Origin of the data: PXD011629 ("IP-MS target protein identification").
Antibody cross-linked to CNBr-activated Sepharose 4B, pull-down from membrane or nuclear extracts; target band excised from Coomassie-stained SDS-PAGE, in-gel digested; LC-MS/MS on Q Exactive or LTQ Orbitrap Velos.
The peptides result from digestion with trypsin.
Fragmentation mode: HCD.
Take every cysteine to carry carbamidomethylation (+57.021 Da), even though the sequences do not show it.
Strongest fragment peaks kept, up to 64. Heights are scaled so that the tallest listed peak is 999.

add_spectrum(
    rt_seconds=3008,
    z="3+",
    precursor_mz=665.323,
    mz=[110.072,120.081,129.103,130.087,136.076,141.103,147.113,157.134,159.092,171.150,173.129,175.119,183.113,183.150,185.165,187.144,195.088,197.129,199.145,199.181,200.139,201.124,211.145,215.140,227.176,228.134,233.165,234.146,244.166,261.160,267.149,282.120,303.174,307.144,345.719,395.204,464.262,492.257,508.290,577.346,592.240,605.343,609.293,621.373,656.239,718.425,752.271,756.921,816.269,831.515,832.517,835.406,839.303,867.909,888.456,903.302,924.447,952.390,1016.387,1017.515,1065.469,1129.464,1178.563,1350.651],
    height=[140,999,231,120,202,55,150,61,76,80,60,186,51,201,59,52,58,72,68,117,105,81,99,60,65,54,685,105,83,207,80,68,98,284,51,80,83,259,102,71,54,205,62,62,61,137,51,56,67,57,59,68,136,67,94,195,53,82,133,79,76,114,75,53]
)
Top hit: LFPLSGHLLLSCSM[+15.9949]DCK (0.99)
Modifications: oxidation on M14
Chemical formula: C86H140N22O26S3
Share of listed intensity explained: 67%
Bonds covered: 8 of 16
Source protein: Pre-mRNA-processing factor 17 (CDC40, O60508)
Organism: Homo sapiens
Observed mass: 1992.947 Da
Assigned peaks:
110.072: H immonium
120.081: F immonium
129.103: y1-H2O
130.087: y1-NH3
147.113: y1
173.129: LS-CO internal
183.113: LS-H2O internal
183.150: PL-CO internal
195.088: GH internal
199.181: LL-CO internal
201.124: LS internal
211.145: PL internal
227.176: LL internal
233.165: a2
261.160: b2
282.120: SGH internal
307.144: y2
395.204: LSGH internal
492.257: PLSGH internal
592.240: y5-CH4SO
605.343: PLSGHL internal
656.239: y5
752.271: y6-CH4SO
816.269: y6
835.406: b15-H2O(2+)
839.303: y7-CH4SO
903.302: y7
952.390: y8-CH4SO
1016.387: y8
1065.469: y9-CH4SO
1129.464: y9
1178.563: y10-CH4SO